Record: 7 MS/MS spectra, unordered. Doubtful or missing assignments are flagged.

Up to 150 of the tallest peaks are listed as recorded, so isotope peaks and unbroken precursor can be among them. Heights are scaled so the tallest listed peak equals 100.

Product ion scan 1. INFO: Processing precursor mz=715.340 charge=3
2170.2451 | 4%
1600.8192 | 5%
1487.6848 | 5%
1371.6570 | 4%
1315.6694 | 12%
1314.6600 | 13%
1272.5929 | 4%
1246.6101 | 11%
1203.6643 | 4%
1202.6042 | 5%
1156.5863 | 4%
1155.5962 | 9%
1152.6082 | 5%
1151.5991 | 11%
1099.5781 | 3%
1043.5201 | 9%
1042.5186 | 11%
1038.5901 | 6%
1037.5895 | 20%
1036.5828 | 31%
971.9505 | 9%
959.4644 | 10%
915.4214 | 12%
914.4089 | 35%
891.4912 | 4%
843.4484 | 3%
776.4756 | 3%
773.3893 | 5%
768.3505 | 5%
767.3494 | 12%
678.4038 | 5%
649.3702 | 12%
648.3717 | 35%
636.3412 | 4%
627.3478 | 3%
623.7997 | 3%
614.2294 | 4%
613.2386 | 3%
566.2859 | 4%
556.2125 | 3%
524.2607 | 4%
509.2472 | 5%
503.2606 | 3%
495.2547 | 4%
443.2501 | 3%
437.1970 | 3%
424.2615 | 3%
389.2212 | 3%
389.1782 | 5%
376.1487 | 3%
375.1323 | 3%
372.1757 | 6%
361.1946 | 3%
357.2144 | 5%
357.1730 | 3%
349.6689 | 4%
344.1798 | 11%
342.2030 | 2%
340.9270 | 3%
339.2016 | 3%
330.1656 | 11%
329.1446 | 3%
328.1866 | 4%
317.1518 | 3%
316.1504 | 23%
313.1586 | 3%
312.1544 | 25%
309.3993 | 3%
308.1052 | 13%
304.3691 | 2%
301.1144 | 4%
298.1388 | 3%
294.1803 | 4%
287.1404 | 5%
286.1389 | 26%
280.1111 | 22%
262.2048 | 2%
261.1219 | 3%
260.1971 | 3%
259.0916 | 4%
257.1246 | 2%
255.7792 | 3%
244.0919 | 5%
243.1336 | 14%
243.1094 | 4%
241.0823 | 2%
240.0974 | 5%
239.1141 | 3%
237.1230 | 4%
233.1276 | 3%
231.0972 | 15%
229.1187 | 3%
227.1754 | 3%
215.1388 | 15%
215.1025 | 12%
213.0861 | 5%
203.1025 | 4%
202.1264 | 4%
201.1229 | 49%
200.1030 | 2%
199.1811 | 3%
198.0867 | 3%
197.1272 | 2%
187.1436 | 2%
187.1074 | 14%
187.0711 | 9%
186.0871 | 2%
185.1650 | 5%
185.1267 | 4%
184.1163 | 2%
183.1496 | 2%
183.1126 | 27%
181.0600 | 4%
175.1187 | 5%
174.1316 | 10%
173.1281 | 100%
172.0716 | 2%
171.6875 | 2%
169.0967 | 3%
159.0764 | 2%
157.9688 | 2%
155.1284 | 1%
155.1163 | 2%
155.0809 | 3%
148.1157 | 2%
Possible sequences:
1) SLDVNQDSELKFNEYWR picked at isotope +1 (prob. 90%)
PTMs: none | Share of listed intensity explained: 39%
Ions assigned: 173.1281 a2, 174.1316 a2 iso1, 175.1187 y1, 183.1126 b2-H2O, 184.1163 b2-H2O iso1, 201.1229 b2, 202.1264 b2 iso1, 298.1388 b3-H2O, 312.1544 int. SEL-H2O, 313.1586 int. SEL-H2O iso1, 316.1504 b3, 317.1518 b3 iso1, 328.1866 int. LDV, 329.1446 int. DVN, 330.1656 int. SEL, 361.1946 y2, 524.2607 y3, 767.3494 y5, 768.3505 y5 iso1, 914.4089 y6, 971.9505 y15^2, 1042.5186 y7, 1043.5201 y7 iso1, 1155.5962 y8, 1371.6570 y10

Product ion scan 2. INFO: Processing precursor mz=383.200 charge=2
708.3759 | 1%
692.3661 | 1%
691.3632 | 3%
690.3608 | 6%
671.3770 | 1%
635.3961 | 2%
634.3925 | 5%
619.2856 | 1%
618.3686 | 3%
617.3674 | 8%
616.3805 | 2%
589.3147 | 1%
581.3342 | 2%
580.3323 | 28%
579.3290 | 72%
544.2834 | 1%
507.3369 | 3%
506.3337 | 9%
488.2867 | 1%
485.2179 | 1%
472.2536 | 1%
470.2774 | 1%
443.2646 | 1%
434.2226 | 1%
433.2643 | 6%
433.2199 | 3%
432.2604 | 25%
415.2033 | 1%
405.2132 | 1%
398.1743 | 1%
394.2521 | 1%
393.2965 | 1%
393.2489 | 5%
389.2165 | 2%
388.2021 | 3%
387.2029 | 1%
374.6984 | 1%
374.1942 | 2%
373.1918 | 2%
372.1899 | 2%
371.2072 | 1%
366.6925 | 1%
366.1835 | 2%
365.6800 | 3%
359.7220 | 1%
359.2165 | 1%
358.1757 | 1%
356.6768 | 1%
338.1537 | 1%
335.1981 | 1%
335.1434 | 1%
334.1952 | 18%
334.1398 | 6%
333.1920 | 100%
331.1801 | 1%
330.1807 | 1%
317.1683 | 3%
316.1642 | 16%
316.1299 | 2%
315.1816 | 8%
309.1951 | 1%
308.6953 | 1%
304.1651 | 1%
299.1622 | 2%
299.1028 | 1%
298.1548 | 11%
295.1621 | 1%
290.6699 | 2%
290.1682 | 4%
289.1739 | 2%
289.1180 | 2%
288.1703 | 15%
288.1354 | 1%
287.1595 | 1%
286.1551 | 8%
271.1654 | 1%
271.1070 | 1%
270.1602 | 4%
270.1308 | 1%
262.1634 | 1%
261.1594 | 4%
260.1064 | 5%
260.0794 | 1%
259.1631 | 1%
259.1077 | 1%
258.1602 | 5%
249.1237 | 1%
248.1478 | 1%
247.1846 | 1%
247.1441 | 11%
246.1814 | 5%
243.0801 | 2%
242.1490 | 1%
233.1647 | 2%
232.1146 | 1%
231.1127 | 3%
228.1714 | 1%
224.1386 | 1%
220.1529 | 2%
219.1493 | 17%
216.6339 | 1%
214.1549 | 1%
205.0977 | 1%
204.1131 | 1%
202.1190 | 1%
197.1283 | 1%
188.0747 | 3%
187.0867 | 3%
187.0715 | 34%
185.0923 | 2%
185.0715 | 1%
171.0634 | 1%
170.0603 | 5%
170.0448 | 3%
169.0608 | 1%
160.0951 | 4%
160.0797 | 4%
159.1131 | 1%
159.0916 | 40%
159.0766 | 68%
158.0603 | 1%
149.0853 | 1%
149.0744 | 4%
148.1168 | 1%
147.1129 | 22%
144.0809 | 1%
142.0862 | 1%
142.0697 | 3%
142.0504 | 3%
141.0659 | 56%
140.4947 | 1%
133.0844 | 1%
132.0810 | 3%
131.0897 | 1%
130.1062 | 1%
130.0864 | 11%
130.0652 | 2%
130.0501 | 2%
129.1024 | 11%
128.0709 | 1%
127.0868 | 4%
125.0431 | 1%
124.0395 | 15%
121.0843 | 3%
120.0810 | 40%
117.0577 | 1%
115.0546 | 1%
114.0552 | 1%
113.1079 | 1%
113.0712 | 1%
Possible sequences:
1) GEFVWK (prob. 90%)
PTMs: none | Share of listed intensity explained: 70%
Ions assigned: 120.0810 imm F, 121.0843 imm F iso1, 129.1024 y1-H2O, 130.0864 y1-NH3, 131.0897 y1-NH3 iso1, 147.1129 y1, 148.1168 y1 iso1, 159.0766 a2, 159.0916 imm W, 160.0797 a2 iso1, 160.0951 imm W iso1, 169.0608 b2-H2O, 187.0715 b2, 188.0747 b2 iso1, 219.1493 int. FV-CO, 220.1529 int. FV-CO iso1, 247.1441 int. FV, 248.1478 int. FV iso1, 258.1602 int. VW-CO, 259.1631 int. VW-CO iso1, 286.1551 int. VW, 287.1595 int. VW iso1, 290.1682 y4^2, 290.6699 y4^2 iso1, 315.1816 y2-H2O, 316.1299 b3-H2O, 316.1642 y2-NH3, 317.1683 y2-NH3 iso1, 333.1920 y2, 334.1398 b3, 334.1952 y2 iso1, 335.1434 b3 iso1, 335.1981 y2 iso2, 432.2604 y3, 433.2199 int. FVW, 433.2643 y3 iso1, 434.2226 int. FVW iso1, 579.3290 y4, 580.3323 y4 iso1, 581.3342 y4 iso2, 619.2856 b5, 690.3608 y5-H2O, 691.3632 y5-H2O iso1, 692.3661 y5-H2O iso2, 708.3759 y5

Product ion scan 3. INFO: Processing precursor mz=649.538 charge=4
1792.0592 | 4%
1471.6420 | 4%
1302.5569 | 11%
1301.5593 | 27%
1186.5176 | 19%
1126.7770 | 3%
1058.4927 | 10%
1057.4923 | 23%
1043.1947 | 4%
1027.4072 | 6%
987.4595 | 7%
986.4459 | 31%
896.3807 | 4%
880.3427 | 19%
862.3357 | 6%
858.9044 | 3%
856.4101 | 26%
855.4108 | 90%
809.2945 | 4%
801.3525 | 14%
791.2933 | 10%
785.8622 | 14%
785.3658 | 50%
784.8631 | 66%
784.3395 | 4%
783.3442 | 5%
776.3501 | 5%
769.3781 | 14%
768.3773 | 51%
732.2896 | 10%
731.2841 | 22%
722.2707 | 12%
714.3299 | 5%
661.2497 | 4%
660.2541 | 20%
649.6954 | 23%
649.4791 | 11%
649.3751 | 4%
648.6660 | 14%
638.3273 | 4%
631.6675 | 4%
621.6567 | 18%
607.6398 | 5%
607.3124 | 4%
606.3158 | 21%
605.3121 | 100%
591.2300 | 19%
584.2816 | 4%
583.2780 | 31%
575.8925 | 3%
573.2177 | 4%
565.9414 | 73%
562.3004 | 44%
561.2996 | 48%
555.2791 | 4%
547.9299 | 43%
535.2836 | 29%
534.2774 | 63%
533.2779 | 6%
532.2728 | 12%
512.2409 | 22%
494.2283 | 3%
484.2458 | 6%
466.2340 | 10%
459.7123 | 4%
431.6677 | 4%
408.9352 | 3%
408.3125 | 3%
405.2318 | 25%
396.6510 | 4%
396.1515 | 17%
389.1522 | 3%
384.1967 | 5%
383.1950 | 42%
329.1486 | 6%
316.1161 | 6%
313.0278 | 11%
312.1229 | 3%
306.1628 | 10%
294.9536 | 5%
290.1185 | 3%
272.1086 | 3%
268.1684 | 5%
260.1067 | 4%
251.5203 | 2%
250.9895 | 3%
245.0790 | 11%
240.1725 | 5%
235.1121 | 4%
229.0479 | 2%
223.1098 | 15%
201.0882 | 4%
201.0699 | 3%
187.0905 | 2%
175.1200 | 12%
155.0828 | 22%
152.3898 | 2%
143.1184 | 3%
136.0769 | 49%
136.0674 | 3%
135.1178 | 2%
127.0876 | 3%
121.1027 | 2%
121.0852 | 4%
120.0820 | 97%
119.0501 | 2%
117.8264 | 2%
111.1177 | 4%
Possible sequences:
1) MMQEAMSAFPGIDEAMSYAEVMR (prob. 99%)
PTMs: none | Share of listed intensity explained: 66%
Ions assigned: 120.0820 imm F, 121.0852 imm F iso1, 127.0876 int. PG-CO, 136.0769 imm Y, 155.0828 int. PG, 175.1200 y1, 201.0882 int. EA, 245.0790 b2-H2O, 260.1067 int. MQ, 268.1684 int. PGI, 272.1086 int. AMS-H2O, 290.1185 int. AMS, 306.1628 y2, 316.1161 int. DEA, 329.1486 int. QEA, 383.1950 int. PGID, 384.1967 int. PGID iso1, 389.1522 int. MQE, 405.2318 y3, 512.2409 int. PGIDE, 534.2774 y4, 535.2836 y4 iso1, 573.2177 b5-H2O, 583.2780 int. PGIDEA, 584.2816 int. PGIDEA iso1, 591.2300 b5, 605.3121 y5, 606.3158 y5 iso1, 722.2707 b6, 768.3773 y6, 769.3781 y6 iso1, 776.3501 y14-NH3^2, 784.8631 y14^2, 785.3658 y14^2 iso1, 785.8622 y14^2 iso2, 791.2933 b7-H2O, 809.2945 b7, 855.4108 y7, 856.4101 y7 iso1, 862.3357 b8-H2O, 880.3427 b8, 986.4459 y8, 1027.4072 b9, 1057.4923 y9, 1058.4927 y9 iso1, 1186.5176 y10, 1301.5593 y11, 1302.5569 y11 iso1

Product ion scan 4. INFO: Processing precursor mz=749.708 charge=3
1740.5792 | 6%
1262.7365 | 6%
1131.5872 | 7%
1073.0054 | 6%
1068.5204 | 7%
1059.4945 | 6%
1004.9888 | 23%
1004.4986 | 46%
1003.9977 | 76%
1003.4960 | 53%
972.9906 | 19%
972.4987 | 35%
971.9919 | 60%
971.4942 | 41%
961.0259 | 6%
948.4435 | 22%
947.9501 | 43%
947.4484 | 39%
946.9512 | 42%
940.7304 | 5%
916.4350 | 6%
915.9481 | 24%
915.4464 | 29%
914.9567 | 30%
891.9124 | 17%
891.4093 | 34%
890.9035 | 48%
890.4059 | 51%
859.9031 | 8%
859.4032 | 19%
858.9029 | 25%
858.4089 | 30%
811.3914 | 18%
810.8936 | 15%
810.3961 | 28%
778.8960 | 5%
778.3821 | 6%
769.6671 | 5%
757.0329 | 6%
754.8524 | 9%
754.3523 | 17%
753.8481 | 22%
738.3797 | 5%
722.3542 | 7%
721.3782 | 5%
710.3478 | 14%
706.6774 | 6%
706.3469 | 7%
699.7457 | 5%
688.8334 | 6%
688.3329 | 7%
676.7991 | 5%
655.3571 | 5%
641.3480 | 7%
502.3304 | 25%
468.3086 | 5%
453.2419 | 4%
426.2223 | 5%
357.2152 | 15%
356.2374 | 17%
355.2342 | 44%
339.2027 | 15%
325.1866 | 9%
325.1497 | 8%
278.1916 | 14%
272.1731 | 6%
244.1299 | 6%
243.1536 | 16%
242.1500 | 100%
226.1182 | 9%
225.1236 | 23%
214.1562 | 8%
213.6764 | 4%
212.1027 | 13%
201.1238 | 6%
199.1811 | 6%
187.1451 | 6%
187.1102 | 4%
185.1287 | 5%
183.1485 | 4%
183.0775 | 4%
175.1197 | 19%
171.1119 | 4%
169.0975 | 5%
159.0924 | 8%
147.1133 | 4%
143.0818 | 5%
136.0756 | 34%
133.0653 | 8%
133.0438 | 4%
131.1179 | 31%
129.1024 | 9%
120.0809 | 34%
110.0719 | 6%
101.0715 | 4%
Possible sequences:
1) IQLLC(+57.02)LMEM(+15.99)TFTRPANHR (prob. 85%)
2) IQLLC(+57.02)LM(+15.99)EMTFTRPANHR (prob. 5%)
PTMs: carbamidomethylation on C5 and oxidation on M9 | Share of listed intensity explained: 69%
Ions assigned under the best match: 101.0715 imm Q, 110.0719 imm H, 120.0809 imm F, 133.0438 imm C(cam), 175.1197 y1, 214.1562 a2, 225.1236 b2-NH3, 242.1500 b2, 243.1536 b2 iso1, 355.2342 b3, 356.2374 b3 iso1, 426.2223 y3, 688.3329 y11^2, 688.8334 y11^2 iso1, 753.8481 y12^2, 754.3523 y12^2 iso1, 754.8524 y12^2 iso2, 810.3961 y13^2, 810.8936 y13^2 iso1, 811.3914 y13^2 iso2, 858.4089 y14-CH4SO^2, 858.9029 y14-CH4SO^2 iso1, 859.4032 y14-CH4SO^2 iso2, 859.9031 y14-CH4SO^2 iso3, 890.4059 y14^2, 890.9035 y14^2 iso1, 891.4093 y14^2 iso2, 891.9124 y14^2 iso3, 914.9567 y15-CH4SO^2, 946.9512 y15^2, 947.4484 y15^2 iso1, 947.9501 y15^2 iso2, 948.4435 y15^2 iso3, 971.4942 y16-CH4SO^2, 971.9919 y16-CH4SO^2 iso1, 972.4987 y16-CH4SO^2 iso2, 1003.4960 y16^2, 1003.9977 y16^2 iso1, 1004.4986 y16^2 iso2

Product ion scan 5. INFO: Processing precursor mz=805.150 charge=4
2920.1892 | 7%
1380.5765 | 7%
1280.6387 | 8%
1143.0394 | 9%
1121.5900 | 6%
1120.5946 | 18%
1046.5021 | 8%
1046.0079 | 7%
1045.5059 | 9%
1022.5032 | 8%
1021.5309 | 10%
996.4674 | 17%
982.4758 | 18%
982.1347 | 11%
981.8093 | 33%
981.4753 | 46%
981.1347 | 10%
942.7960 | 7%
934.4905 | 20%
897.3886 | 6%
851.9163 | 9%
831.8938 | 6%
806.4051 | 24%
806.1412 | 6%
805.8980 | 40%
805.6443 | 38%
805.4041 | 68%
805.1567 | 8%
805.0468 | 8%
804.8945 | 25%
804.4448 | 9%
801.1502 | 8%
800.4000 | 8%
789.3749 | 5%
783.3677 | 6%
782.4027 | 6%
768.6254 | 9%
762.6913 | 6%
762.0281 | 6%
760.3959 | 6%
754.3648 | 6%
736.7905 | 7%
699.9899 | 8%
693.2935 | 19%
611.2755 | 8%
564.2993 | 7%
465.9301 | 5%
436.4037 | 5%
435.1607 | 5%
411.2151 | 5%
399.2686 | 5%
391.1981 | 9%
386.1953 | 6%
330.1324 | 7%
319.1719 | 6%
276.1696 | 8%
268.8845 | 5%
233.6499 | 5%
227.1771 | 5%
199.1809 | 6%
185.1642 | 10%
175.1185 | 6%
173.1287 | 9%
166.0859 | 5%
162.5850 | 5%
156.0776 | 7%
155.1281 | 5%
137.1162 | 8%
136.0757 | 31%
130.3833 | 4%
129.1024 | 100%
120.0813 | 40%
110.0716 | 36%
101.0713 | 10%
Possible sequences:
1) FKDSIQTLGHVDSSGQ(+0.98)VHC(+57.02)VSPLLYESGR (prob. 75%)
2) FKDSIQTLGHVDSSGQVHC(+57.02)VSPLLYESGR picked at isotope +1 (prob. 15%)
Ions assigned under the best match: 101.0713 imm Q, 110.0716 imm H, 120.0813 imm F, 136.0757 imm Y, 175.1185 y1, 199.1809 int. LL-CO, 227.1771 int. LL, 276.1696 b2, 319.1719 y3, 391.1981 b3, 564.2993 b10^2, 611.2755 y5, 699.9899 b19^3, 762.0281 b21^3, 851.9163 y15^2, 934.4905 y8, 981.4753 y27^3, 981.8093 y27^3 iso1, 996.4674 y18^2, 1021.5309 y9, 1120.5946 y10, 1121.5900 y10 iso1, 1143.0394 y21^2, 1280.6387 y11

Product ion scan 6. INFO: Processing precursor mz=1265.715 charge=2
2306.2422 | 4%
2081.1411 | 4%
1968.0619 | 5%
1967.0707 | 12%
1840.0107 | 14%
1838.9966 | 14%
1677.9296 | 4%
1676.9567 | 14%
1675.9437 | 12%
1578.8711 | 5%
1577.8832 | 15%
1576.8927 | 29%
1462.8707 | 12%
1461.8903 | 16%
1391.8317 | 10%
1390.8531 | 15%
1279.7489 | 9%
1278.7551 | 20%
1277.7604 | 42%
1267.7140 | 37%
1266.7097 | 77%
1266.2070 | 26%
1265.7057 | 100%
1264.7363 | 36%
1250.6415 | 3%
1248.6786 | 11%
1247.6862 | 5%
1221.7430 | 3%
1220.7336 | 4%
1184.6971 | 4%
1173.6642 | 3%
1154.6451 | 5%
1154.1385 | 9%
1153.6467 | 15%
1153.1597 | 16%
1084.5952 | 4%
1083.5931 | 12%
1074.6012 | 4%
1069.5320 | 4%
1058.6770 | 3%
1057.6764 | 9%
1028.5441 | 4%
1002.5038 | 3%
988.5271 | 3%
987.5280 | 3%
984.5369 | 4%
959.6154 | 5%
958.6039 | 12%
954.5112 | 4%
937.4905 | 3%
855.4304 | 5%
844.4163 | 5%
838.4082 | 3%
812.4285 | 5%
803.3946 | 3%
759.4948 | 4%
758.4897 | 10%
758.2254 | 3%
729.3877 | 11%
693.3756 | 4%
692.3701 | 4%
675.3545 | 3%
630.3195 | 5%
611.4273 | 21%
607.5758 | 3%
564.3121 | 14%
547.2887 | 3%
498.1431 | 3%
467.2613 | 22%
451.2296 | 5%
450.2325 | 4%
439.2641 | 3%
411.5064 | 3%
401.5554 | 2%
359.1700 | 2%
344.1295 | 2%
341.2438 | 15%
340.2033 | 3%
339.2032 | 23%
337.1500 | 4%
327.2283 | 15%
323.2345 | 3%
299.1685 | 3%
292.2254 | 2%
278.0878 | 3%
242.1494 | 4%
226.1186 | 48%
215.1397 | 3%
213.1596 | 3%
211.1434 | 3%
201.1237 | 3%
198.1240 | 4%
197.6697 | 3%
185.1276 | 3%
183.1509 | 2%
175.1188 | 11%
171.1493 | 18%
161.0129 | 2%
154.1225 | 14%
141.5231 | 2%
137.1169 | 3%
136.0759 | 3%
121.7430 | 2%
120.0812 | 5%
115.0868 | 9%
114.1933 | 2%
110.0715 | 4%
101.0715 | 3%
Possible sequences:
1) PQPQLQYVDALGYVSLFPLLLR (prob. 90%)
PTMs: none | Share of listed intensity explained: 57%
Ions assigned: 101.0715 imm Q, 120.0812 imm F, 136.0759 imm Y, 175.1188 y1, 183.1509 int. PL-CO, 185.1276 int. AL, 198.1240 a2, 201.1237 int. SL, 211.1434 int. PL, 226.1186 b2, 242.1494 int. QL, 339.2032 int. PQL, 340.2033 int. PQL iso1, 451.2296 b4, 467.2613 int. QPQL, 547.2887 b5-NH3, 564.3121 b5, 611.4273 y5, 630.3195 int. PQLQY, 675.3545 b6-NH3, 692.3701 b6, 729.3877 int. PQLQYV, 758.4897 y6, 759.4948 y6 iso1, 838.4082 b7-NH3, 855.4304 b7, 937.4905 b8-NH3, 954.5112 b8, 958.6039 y8, 959.6154 y8 iso1, 1057.6764 y9, 1058.6770 y9 iso1, 1069.5320 b9, 1153.1597 y20^2, 1220.7336 y10, 1221.7430 y10 iso1, 1265.7057 parent^2, 1266.2070 parent^2 iso1, 1277.7604 y11, 1278.7551 y11 iso1, 1279.7489 y11 iso2, 1390.8531 y12, 1461.8903 y13, 1576.8927 y14, 1577.8832 y14 iso1, 1675.9437 y15, 1676.9567 y15 iso1, 1967.0707 y17, 1968.0619 y17 iso1

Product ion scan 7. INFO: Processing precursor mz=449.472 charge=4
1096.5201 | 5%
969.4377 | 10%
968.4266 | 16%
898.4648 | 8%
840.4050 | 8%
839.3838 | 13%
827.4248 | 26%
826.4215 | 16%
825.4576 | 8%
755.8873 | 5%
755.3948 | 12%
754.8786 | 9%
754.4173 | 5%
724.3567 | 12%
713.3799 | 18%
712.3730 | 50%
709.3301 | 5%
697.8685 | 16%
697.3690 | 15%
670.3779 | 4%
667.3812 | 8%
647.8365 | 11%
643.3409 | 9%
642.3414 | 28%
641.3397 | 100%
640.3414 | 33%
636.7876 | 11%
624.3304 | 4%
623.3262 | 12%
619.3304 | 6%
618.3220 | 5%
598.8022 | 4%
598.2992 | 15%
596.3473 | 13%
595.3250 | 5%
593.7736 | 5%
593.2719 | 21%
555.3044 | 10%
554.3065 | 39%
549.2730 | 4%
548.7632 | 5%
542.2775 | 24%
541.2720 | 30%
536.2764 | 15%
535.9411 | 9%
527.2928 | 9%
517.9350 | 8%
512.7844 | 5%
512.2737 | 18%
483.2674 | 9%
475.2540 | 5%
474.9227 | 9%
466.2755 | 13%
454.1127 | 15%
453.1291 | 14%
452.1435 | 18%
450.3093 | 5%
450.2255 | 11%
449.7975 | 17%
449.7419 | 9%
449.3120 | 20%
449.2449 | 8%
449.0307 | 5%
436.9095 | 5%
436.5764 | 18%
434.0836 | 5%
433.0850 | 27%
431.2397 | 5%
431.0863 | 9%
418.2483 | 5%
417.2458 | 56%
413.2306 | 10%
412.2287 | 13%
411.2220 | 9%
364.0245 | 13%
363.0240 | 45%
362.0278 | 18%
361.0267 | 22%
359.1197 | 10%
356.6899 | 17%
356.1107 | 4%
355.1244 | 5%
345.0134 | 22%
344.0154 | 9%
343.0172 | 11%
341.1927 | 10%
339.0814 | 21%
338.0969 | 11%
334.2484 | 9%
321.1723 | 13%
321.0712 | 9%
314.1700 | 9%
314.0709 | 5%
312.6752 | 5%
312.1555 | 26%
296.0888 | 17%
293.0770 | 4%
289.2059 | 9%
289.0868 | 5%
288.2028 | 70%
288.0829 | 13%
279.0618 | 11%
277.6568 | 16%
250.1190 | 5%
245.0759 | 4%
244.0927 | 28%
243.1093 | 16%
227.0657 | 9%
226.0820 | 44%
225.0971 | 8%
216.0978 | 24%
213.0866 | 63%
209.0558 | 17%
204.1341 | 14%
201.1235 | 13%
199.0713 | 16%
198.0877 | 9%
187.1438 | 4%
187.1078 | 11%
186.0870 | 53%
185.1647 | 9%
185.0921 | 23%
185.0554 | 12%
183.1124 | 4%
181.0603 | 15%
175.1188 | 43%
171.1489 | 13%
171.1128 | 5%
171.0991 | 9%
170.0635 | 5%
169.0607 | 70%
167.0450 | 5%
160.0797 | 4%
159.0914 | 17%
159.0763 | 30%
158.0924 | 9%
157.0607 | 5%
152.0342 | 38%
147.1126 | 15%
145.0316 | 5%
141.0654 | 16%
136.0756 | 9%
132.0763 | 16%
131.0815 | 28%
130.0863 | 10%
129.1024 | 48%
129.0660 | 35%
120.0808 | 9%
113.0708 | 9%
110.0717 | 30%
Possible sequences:
1) N(+0.98)QEDQRPTIASHELR (prob. 45%)
2) NQEDQ(+0.98)RPTIASHELR (prob. 35%)
3) NQ(+0.98)EDQRPTIASHELR (prob. 15%)
Ions assigned under the best match: 110.0717 imm H, 158.0924 y1-NH3, 175.1188 y1, 216.0978 a2, 226.0820 b2-H2O, 227.0657 b2-NH3, 244.0927 b2, 277.6568 y4^2, 288.2028 y2, 289.2059 y2 iso1, 321.1723 y5^2, 355.1244 b3-H2O, 356.1107 b3-NH3, 356.6899 y6^2, 417.2458 y3, 418.2483 y3 iso1, 436.5764 y11^3, 436.9095 y11^3 iso1, 474.9227 y12^3, 475.2540 y12^3 iso1, 483.2674 int. QRPT, 517.9350 y13^3, 554.3065 y4, 623.3262 y5-H2O, 624.3304 y5-H2O iso1, 641.3397 y5, 642.3414 y5 iso1, 643.3409 y5 iso2, 712.3730 y6, 713.3799 y6 iso1, 825.4576 y7

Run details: Sampled organism(s): Homo sapiens. Protein digestion was performed with trypsin. Frag. method: HCD.